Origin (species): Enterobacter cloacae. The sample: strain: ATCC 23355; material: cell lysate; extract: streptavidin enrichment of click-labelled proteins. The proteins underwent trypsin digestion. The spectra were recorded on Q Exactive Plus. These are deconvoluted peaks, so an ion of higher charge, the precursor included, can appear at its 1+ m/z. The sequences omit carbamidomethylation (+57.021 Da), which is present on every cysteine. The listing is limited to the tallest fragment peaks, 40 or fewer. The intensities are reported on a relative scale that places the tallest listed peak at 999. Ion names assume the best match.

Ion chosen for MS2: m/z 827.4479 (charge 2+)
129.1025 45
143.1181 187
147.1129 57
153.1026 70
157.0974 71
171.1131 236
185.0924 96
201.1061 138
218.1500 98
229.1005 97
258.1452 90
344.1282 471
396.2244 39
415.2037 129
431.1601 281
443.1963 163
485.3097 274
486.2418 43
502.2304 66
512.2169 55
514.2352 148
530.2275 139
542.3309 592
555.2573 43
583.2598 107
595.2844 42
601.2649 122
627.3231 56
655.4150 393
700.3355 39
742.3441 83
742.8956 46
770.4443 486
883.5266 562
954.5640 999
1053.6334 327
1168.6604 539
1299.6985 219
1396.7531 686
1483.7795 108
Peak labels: y(1) +K 147.1129, y(2) +A 218.1500, y(5) +PGL 485.3097, y(6) +G 542.3309, y(7) +I 655.4150, y(8) +D 770.4443, y(9) +L 883.5266, y(10) +A 954.5640, y(11) +V 1053.6334, y(12) +D 1168.6604, y(13) +M 1299.6985, y(14) +P 1396.7531, y(15) +S 1483.7795, b(2) +AV 171.1131, b(3) +S 258.1452, b(5) +PM 486.2418, b(6) +D 601.2649, b(7) +V 700.3355, y(1)-H2O 129.1025, b(2)-H2O 153.1026, b(6)-H2O 583.2598, a(2) 143.1181, int SP-CO 157.0974, int SP 185.0924, int PM-CO 201.1061, int PM 229.1005, int PMD 344.1282, int VSPM 415.2037, int SPMD 431.1601, int PMDV 443.1963, int PMDVA 514.2352
Candidate: AVSPMDVALDIGPGLAK
Match confidence: firm, 99%
Precursor error: +0.3 ppm
Cleavages seen: 13 of 16
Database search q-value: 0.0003